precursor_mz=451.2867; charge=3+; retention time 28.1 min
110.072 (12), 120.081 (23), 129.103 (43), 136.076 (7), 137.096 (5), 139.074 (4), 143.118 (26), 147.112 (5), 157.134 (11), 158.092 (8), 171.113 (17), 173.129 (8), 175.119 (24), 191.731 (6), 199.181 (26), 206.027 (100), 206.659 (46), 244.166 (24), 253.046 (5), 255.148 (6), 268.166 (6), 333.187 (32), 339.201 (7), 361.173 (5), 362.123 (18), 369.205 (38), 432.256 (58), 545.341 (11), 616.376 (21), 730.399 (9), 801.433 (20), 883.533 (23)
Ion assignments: y1-NH3+ = 158.092 | y1+ = 175.119 | a2+ = 199.181 | internal PAV = 268.166 | y3+ = 333.187 | internal PAVA = 339.201 | y4+ = 432.256 | y5+ = 545.341 | y6+ = 616.376 | y9+ = 883.533
Proposed peptides:
1) LLNKPAVAIVGTR, 99%
Molecular formula: C61H110N18O16
Calculated mass: 1350.8347 Da
Bonds covered: 6 of 12
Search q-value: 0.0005
Neutral mass: 1350.838 Da
Order not fixed by the main ion series: L1-K4, P5-V7, G11-T12

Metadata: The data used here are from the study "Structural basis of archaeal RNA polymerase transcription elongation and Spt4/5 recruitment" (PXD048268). Organism(s): Pyrococcus furiosus. The proteins had been digested by trypsin. MS/MS acquired on Q Exactive HF.